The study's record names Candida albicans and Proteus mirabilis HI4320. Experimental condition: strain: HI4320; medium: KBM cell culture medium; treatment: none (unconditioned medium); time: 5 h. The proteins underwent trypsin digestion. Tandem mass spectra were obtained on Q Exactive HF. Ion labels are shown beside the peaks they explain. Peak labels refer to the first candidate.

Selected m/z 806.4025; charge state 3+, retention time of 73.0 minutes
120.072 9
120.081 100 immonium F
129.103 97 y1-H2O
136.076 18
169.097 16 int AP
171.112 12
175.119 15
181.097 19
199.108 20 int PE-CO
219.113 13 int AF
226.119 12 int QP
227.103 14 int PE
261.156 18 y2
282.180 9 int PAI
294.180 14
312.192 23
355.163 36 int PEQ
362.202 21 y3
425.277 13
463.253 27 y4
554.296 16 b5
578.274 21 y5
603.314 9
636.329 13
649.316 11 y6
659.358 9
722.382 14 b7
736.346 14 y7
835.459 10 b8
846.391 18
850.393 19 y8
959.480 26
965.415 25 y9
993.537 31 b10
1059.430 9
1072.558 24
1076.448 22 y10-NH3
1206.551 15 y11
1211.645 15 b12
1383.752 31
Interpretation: KAPEQPAISAFALQDNSADTTNK
Est. probability: 99%
PTMs: none
Chemical formula: C103H165N29O38
Calculated monoisotopic mass: 2416.1870 Da
Error: -0.6 ppm
Precursor neutral mass: 2416.186 Da
Residues whose order the peaks leave open: K1-Q5, P6-A7, S9-A10, F11-A12, L13-Q14, N22-K23
Likely interfering peptide: TKPTIIINELDAER (2+, m/z 806.95): y1 175.12, y5 603.31, y7 846.39, y8 959.48, y9 1072.56, y12 1383.75